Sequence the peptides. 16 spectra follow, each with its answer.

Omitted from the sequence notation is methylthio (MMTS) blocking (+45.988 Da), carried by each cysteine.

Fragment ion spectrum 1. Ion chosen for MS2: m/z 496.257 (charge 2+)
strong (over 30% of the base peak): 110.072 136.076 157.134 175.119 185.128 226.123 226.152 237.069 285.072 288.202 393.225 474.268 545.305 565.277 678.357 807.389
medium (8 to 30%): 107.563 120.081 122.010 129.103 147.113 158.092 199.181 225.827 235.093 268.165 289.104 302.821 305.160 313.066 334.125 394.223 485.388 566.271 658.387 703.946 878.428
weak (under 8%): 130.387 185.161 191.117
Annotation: 175.119 = y1+ +R, 288.202 = y2+ +L, 474.268 = y4+ +GE, 545.305 = y5+ +A, 658.387 = y6+ +L, 807.389 = y7+ +C, 878.428 = y8+ +A, 185.128 = b2+ +LA, 334.125 = b3+ +C, 158.092 = y1-NH3+, 157.134 = a2+
Proposed peptide: LACLAGELR - confident
Precursor neutral mass: 990.499 Da

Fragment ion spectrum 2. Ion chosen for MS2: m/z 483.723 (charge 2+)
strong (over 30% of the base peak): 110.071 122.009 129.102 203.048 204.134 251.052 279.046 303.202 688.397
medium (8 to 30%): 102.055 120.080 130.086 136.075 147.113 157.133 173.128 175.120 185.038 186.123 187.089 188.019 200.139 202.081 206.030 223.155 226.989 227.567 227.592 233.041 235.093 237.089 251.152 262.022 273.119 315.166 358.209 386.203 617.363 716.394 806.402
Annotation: 147.113 = y1+ +K, 204.134 = y2+ +G, 303.202 = y3+ +V, 617.363 = y6+ +SNI, 688.397 = y7+ +A, 279.046 = b2+ +CE, 129.102 = y1-H2O+, 130.086 = y1-NH3+, 186.123 = y2-H2O+, 122.009 = a1+, 251.052 = a2+, 273.119 = int(ASN), 315.166 = int(SNI), 386.203 = int(ASNI), 102.055 = imm(E)
Proposed peptide: CEASNIVGK - confident
Precursor neutral mass: 965.431 Da

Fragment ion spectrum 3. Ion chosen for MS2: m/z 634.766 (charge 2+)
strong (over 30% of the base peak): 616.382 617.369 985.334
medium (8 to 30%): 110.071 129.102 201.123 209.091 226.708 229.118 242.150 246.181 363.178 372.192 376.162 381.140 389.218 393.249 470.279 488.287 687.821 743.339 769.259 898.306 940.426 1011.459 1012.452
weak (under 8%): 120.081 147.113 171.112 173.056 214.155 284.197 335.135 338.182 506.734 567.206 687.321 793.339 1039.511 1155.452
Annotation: 567.206 = y4+, 769.259 = y6+ +SD, 898.306 = y7+ +E, 985.334 = y8+ +S, 1155.452 = y10+ +GL, 171.112 = b2+ +LG, 284.197 = b3+ +L
Proposed peptide: LGLSESDENCR - confident
Precursor neutral mass: 1267.517 Da

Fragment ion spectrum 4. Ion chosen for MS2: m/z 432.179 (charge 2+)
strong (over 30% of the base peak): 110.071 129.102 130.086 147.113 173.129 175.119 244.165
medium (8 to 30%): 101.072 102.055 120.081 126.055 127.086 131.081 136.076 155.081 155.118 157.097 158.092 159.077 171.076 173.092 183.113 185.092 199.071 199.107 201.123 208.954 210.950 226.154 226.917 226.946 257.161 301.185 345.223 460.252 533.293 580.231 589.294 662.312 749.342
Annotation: 175.119 = y1+ +R, 580.231 = y5+, 155.081 = b2+ +GP, 158.092 = y1-NH3+, 127.086 = a2+, 101.072 = imm(Q), 102.055 = imm(E)
Proposed peptide: GPEGQACR - fairly confident
Precursor neutral mass: 862.343 Da

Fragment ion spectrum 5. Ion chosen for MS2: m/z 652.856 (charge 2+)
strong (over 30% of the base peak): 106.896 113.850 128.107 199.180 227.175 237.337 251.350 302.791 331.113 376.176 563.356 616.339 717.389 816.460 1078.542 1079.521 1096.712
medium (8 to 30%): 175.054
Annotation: 616.339 = y6+, 717.389 = y7+ +T, 816.460 = y8+ +V, 1078.542 = y10+ +CL, 227.175 = b2+ +LI, 376.176 = b3+ +C, 199.180 = a2+
Proposed peptide: LICLVTGSPSIR - fairly confident
Precursor neutral mass: 1303.697 Da

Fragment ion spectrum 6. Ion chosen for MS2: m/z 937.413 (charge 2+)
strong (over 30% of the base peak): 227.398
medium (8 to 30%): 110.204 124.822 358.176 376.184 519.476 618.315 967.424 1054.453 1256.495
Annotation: 967.424 = y9+, 1054.453 = y10+ +S, 1256.495 = y12+ +SD, 376.184 = b3+ +LDF, 618.315 = b5+ +IE, 358.176 = b3-H2O+
Proposed peptide: LDFIESDSPCSSEALSK - fairly confident
Precursor neutral mass: 1872.811 Da

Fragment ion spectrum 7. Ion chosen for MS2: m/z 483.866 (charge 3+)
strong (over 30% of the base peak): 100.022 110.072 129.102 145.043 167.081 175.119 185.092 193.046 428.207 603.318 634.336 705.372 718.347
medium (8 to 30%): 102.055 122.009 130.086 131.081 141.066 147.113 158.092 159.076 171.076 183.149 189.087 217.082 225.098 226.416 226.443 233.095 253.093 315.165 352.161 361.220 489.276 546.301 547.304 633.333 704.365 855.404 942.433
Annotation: 175.119 = y1+ +R, 361.220 = y3+ +SV, 489.276 = y4+ +Q, 603.318 = y5+ +N, 718.347 = y6+ +D, 855.404 = y7+ +H, 428.207 = y7++, 942.433 = y8+ +S, 158.092 = y1-NH3+, 193.046 = a2+, 315.165 = int(QSV), 102.055 = imm(E), 110.072 = imm(H)
Proposed peptide: ACESASHDNQSVR - confident
Precursor neutral mass: 1448.576 Da

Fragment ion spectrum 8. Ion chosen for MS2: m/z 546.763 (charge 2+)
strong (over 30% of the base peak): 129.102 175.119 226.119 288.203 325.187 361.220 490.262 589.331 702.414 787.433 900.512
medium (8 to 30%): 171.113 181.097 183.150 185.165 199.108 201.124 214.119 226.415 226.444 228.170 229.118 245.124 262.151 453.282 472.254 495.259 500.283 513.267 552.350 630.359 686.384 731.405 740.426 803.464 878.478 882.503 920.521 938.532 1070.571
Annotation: 175.119 = y1+ +R, 288.203 = y2+ +I, 500.283 = y4+ +PD, 686.384 = y6+ +SV, 787.433 = y7+ +T
Proposed peptide: CGVTSVPDIR - confident
Precursor neutral mass: 1091.511 Da

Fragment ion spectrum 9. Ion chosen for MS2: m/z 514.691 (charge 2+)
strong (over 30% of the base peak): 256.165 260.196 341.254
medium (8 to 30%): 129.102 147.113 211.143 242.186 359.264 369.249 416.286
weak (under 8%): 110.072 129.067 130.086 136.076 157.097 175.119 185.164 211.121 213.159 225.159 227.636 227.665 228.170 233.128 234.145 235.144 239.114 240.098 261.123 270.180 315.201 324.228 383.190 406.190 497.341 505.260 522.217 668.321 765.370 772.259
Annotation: 175.119 = y1+ +R, 522.217 = y4+ +PTC, 772.259 = y6+ +TC, 239.114 = b2-H2O+, 240.098 = b2-NH3+
Proposed peptide: QQTCPTCR - fairly confident
Precursor neutral mass: 1027.367 Da

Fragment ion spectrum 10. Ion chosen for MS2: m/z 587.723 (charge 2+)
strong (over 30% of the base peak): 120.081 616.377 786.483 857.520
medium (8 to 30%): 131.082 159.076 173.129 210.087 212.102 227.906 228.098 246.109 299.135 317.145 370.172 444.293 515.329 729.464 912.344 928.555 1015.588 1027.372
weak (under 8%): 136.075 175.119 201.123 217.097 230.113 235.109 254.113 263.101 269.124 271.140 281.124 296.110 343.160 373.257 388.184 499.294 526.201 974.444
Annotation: 296.110 = y2+ +CK, 526.201 = y4+ +TE, 912.344 = y8+, 1027.372 = y9+ +D, 263.101 = b2+ +FD, 235.109 = a2+, 120.081 = imm(F)
Proposed peptide: FDDGDVTECK - fairly confident
Precursor neutral mass: 1173.431 Da

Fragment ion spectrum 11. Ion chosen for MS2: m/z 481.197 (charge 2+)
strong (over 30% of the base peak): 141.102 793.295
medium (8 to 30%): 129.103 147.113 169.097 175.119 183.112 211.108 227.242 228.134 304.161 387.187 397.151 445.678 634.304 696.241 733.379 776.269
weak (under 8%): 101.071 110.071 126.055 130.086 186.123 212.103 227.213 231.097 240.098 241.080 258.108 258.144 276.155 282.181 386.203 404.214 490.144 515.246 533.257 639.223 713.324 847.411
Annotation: 175.119 = y1+ +R, 304.161 = y2+ +E, 639.223 = y5+ +GCE, 696.241 = y6+ +G, 793.295 = y7+ +P, 397.151 = y7++, 445.678 = y8++ +P, 169.097 = b2+ +AP, 776.269 = y7-NH3+, 141.102 = a2+, 212.103 = int(PGG), 490.144 = int(PGGCE)
Proposed peptide: APPGGCEER - confident
Precursor neutral mass: 960.379 Da

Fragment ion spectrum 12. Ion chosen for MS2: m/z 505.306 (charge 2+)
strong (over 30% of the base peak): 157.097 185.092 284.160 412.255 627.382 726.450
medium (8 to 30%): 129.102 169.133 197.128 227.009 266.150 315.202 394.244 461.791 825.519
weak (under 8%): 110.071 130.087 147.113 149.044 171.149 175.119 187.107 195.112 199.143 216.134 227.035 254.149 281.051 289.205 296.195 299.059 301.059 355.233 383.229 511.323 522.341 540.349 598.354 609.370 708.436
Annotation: 147.113 = y1+ +K, 315.202 = y3+ +PA, 412.255 = y4+ +P, 540.349 = y5+ +K, 627.382 = y6+ +S, 726.450 = y7+ +V, 825.519 = y8+ +V, 461.791 = y9++ +P, 185.092 = b2+ +SP, 284.160 = b3+ +V, 383.229 = b4+ +V, 598.354 = b6+ +SK, 129.102 = y1-H2O+, 130.087 = y1-NH3+, 394.244 = y4-H2O+, 609.370 = y6-H2O+, 708.436 = y7-H2O+, 266.150 = b3-H2O+, 157.097 = a2+, 355.233 = a4+, 169.133 = int(PV-CO), 171.149 = int(VV-CO), 187.107 = int(VS), 195.112 = int(PP), 197.128 = int(PV), 199.143 = int(VV), 216.134 = int(SK), 296.195 = int(PVV), 511.323 = int(PVVSK)
Proposed peptide: SPVVSKPPAK - confident
Precursor neutral mass: 1008.597 Da

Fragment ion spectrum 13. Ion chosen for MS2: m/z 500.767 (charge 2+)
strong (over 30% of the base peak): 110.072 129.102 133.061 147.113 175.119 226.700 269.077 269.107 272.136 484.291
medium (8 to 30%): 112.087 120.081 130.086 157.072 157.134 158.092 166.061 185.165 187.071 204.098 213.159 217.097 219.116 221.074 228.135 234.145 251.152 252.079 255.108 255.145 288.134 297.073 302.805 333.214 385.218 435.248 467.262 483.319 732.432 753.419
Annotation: 147.113 = y1+ +K, 234.145 = y2+ +S, 333.214 = y3+ +V, 732.432 = y7+, 435.248 = y8++ +H, 269.107 = b2+ +MH, 129.102 = y1-H2O+, 130.086 = y1-NH3+, 110.072 = imm(H)
Proposed peptide: MHIQSAVSK - confident
Precursor neutral mass: 999.519 Da

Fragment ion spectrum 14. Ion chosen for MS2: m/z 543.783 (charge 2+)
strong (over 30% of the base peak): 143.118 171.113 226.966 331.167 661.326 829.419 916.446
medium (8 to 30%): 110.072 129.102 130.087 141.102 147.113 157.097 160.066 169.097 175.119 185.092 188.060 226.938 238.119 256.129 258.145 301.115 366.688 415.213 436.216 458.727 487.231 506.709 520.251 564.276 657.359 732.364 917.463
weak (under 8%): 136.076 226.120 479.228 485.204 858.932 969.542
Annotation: 175.119 = y1+ +R, 436.216 = y4+ +SSS, 564.276 = y5+ +Q, 661.326 = y6+ +P, 331.167 = y6++, 732.364 = y7+ +A, 366.688 = y7++, 829.419 = y8+ +P, 415.213 = y8++, 916.446 = y9+ +S, 458.727 = y9++, 171.113 = b2+ +AV, 258.145 = b3+ +S, 143.118 = a2+, 141.102 = int(PA-CO), 157.097 = int(SP-CO), 169.097 = int(PA), 185.092 = int(SP), 226.120 = int(PQ), 238.119 = int(SPA-H2O), 256.129 = int(SPA)
Proposed peptide: AVSPAPQSSSR - confident
Precursor neutral mass: 1085.551 Da

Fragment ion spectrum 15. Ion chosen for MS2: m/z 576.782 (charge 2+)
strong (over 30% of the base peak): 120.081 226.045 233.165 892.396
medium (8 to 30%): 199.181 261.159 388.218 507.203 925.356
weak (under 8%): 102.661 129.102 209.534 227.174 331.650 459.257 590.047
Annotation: 507.203 = y4+, 261.159 = b2+ +FI, 892.396 = b8+, 129.102 = y1-H2O+, 233.165 = a2+, 120.081 = imm(F)
Proposed peptide: FISANLPCNK - fairly confident
Precursor neutral mass: 1151.549 Da

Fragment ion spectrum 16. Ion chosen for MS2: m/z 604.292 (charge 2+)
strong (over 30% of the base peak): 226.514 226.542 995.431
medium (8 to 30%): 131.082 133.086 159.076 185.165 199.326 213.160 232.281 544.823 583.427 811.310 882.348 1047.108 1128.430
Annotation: 811.310 = y7+, 882.348 = y8+ +A, 995.431 = y9+ +L, 213.160 = b2+ +VI, 185.165 = a2+
Proposed peptide: VILASDDGCIR - fairly confident
Precursor neutral mass: 1206.569 Da

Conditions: Sample origin: Homo sapiens. The study introduces a peroxisome-targeted 3XHA epitope tag (PEROXO-Tag) and an anti-HA immunoprecipitation workflow for rapid isolation of peroxisomes from HEK293T cells, characterised by proteomics. Recorded for this sample: strain: HEK293T; material: whole-cell lysate; extract: none (whole-cell digest); pool: Control-PEROXO and HA-PEROXO cells combined, high pH fractionated. Protein cleavage by trypsin. The peptides were measured on Q Exactive HF-X.